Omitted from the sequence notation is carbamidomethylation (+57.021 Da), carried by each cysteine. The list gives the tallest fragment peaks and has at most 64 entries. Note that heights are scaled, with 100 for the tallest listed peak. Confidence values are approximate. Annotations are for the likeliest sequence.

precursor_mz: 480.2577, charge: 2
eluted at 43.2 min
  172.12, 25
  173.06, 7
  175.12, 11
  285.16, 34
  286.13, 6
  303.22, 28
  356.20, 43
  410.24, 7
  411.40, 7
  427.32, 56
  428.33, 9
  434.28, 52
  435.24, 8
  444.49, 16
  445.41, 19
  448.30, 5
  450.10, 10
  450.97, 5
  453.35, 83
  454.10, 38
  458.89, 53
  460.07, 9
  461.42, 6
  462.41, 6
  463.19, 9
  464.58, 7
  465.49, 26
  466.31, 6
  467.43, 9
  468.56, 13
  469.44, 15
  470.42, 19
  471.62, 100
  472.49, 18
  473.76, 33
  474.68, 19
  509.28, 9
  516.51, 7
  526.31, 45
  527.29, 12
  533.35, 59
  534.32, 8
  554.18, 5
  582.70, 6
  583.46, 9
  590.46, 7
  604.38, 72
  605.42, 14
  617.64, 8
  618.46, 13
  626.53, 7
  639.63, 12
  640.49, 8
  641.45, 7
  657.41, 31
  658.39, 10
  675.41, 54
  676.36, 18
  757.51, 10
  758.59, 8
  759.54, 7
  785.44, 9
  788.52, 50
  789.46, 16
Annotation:
y1	175.12
y2	303.22
y3	434.28
y4	533.35
y5	604.38
y6	675.41
y7	788.52
b1	172.12
b2	285.16
b3	356.20
b4	427.32
b5	526.31
b6	657.41
b7	785.44
b4-NH3	410.24
b5-NH3	509.28
parent-H2O++	471.62
b4 iso1	428.33
y3 iso1	435.24
b5 iso1	527.29
y4 iso1	534.32
y5 iso1	605.42
y6 iso1	676.36
y7 iso1	789.46
Top candidate: [+43.0058]-QIAAVMQR [high, 90%]
Modifications: carbamylation on the N-terminus
Precursor mass error: -1.0 ppm
From protein: Aspartate aminotransferase, cytoplasmic (Got1, P05201)
Location: 208-215
Organism: Mus musculus
Order not shown by the fragments: none

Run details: Species of origin: Mus musculus. The enzyme used for digestion was trypsin. The instrument in this experiment was Orbitrap Fusion ETD; ions were fragmented by CID. Fragment m/z values are accurate only to about 0.5.